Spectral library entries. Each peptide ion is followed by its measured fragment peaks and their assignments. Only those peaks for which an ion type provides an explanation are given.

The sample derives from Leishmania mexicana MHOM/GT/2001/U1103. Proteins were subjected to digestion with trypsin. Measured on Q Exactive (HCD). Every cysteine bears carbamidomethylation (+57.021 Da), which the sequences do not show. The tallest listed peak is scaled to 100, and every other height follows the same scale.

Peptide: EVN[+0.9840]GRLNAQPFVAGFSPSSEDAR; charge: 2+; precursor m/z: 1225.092
185.093 2 SP internal
201.123 3 a2
217.133 1 PF-CO internal
229.131 4 y2-NH3
245.128 3 PF internal
246.156 100 y2
329.154 1 N[+0.9840]GR internal
344.156 1 y3-NH3
344.195 1 PFV internal
361.182 6 y3
401.168 1 b4
516.191 5 PSSED internal
539.258 3 b5-H2O
557.271 4 b5
577.253 1 y5
744.307 5 y7-NH3
761.341 10 y7
784.397 3 b7
827.441 2 a8
831.352 1 y8-NH3
848.375 5 y8
855.436 3 b8
965.472 1 b9-H2O
966.467 3 b9-NH3
983.496 9 b9
995.433 1 y9
1044.516 3 y20-H2O 2+
1052.469 8 y10
1053.523 35 y20 2+
1102.527 4 b21 2+
1111.034 10 y21 2+
1111.538 17 y21 2+ isotope
1123.501 9 y11
1160.572 4 y22 2+
1210.587 1 b11-NH3
1216.106 6 parent-H2O 2+
1216.585 17 parent-NH3 2+
1222.560 5 y12
1298.679 3 a12
1326.681 3 b12
1327.678 4 b12 isotope
1397.704 1 b13
1436.701 1 b14-H2O
1449.661 3 y14-NH3
1454.739 1 b14
1466.689 24 y14
1577.730 3 y15-NH3
1594.738 3 y15
1601.821 1 b15
1665.798 5 y16
1688.827 3 b16
1689.834 4 b16 isotope
1762.838 1 y17-NH3
1779.843 3 y17
1892.911 3 y18
2089.004 2 b20
2186.009 1 b21-H2O
2187.010 3 b21-NH3
2204.039 11 b21
2205.038 18 b21 isotope
Estimated probability: 99%

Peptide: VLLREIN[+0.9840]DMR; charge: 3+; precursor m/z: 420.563
185.165 15 a2
213.160 2 b2
288.150 2 y2-H2O
289.133 15 y2-NH3
306.159 100 y2
383.276 5 LLR internal
399.234 4 LRE internal
512.319 9 LLRE internal
519.189 1 y4-NH3
524.267 2 y8 2+
524.769 2 y8 2+ isotope
536.211 10 y4
580.805 7 y9 2+
611.385 2 b5
649.297 5 y5
778.339 5 y6
917.405 2 y7-NH3
Estimated probability: 95%

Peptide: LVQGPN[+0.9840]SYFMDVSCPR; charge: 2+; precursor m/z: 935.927
185.092 3 PN[+0.9840]-CO internal
185.165 51 a2
186.088 13 QG internal
187.108 30 VS internal
213.087 14 PN[+0.9840] internal
213.160 20 b2
228.134 7 VQ internal
251.102 6 SY internal
255.145 32 y2-NH3
272.172 29 y2
282.108 17 PN[+0.9840]S-H2O internal
283.141 9 QGP internal
300.118 12 PN[+0.9840]S internal
311.138 5 YF internal
341.219 9 b3
394.143 7 FMD internal
398.166 7 QGPN[+0.9840] internal
398.239 4 b4
415.176 9 y3-NH3
432.202 12 y3
519.233 38 y4
618.302 98 y5
733.329 47 y6
737.309 21 y12 2+
820.845 10 y14-H2O 2+
864.370 66 y7
1011.438 76 y8
1174.501 73 y9
1243.533 7 y10-H2O
1244.516 6 y10-NH3
1261.534 100 y10
1358.555 7 y11-H2O
1359.533 11 y11-NH3
1376.562 78 y11
1455.609 8 y12-H2O
1473.606 34 y12
1530.638 31 y13
1641.679 12 y14-NH3
Estimated probability: 99%

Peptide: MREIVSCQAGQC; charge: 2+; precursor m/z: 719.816
186.088 22 GQ internal
200.101 4 QA internal
215.139 6 EI-CO internal
243.133 7 EI internal
248.069 15 SC internal
257.123 8 QAG internal
271.122 27 b2-NH3
288.150 15 b2
289.096 43 y2-H2O
290.080 64 y2-NH3
307.108 6 y2
346.117 4 y3-H2O
347.101 25 y3-NH3
364.126 7 y3
376.126 15 SCQ internal
389.199 5 a3
400.163 19 b3-NH3
417.191 28 b3
418.137 8 y4-NH3
435.166 7 y4
447.165 7 SCQA internal
502.278 17 a4
513.248 17 b4-NH3
530.274 43 b4
601.348 51 a5
612.319 7 b5-NH3
629.343 80 b5
688.383 5 a6
698.368 19 b6-H2O
716.377 34 b6
848.411 23 a7
876.405 28 b7
976.470 67 a8
1004.465 50 b8
1047.505 100 a9
1075.513 32 b9
1104.535 28 a10
1132.514 32 b10
1232.584 31 a11
1260.585 17 b11
Estimated probability: 99%

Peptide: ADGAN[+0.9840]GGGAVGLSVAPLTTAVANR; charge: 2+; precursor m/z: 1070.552
183.148 3 PL-CO internal
186.088 5 AN internal
187.072 4 b2
211.144 2 PL internal
226.083 2 b3-H2O
228.134 2 GAV internal
240.134 5 GLS-H2O internal
243.109 5 GGGA internal
244.092 16 b3
258.145 4 GLS internal
268.165 4 VAP internal
272.135 3 y2-NH3
287.099 4 N[+0.9840]GGG internal
289.162 4 y2
294.181 4 PLT-H2O internal
297.121 3 b4-H2O
301.115 5 GAN[+0.9840]G internal
312.192 2 PLT internal
315.130 5 b4
357.213 4 VGLS internal
360.198 12 y3
459.271 6 y4
484.278 5 PLTTA internal
530.303 9 y5
583.206 9 b8-H2O
601.221 6 b8
631.353 10 y6
654.249 10 b9-H2O
672.258 8 b9
732.401 11 y7
753.315 5 b10-H2O
771.330 4 b10
925.513 5 y9-NH3
942.536 85 y9
996.546 4 y10-NH3
1013.574 64 y10
1112.642 24 y11
1182.639 4 y12-NH3
1199.674 67 y12
1312.762 15 y13
1352.762 6 y14-NH3
1369.780 100 y14
1468.847 32 y15
1539.890 7 y16
1596.919 9 y17
1653.925 7 y18
1710.938 5 y19
1825.981 2 y20
Estimated probability: 90%